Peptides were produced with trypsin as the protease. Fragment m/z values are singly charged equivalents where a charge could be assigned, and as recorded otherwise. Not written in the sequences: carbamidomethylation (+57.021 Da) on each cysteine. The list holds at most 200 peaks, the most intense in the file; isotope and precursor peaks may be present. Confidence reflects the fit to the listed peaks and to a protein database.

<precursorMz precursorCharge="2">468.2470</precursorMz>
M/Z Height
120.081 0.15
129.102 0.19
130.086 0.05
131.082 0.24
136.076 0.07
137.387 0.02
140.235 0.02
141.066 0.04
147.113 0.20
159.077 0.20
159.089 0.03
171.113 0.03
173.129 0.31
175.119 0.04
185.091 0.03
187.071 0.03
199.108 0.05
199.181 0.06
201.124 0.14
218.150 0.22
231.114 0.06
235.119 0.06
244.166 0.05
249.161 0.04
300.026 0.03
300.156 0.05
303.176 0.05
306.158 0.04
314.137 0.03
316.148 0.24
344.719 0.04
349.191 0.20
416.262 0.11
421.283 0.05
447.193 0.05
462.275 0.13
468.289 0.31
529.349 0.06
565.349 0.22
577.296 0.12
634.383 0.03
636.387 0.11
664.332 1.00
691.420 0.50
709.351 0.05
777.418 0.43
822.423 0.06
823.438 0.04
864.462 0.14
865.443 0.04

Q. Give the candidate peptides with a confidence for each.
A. ASLSDIMAK (prob. 0.99)

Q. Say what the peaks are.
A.
- y1-H2O, 129.102
- y1-NH3, 130.086
- a2, 131.082
- b2-H2O, 141.066
- y1, 147.113
- b2, 159.077
- y2-NH3, 201.124
- y2, 218.150
- a3, 244.166
- int(LSD), 316.148
- y3, 349.191
- int(SDIM), 447.193
- y4, 462.275
- y6, 664.332
- y7, 777.418

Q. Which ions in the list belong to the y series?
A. y1, y2, y3, y4, y6 and y7.

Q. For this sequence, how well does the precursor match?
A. Computed m/z 468.2470, giving +0.1 ppm error.

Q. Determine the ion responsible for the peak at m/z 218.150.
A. That's y2 at m/z 218.150, in other words the last 2 residues (AK), charge 1+.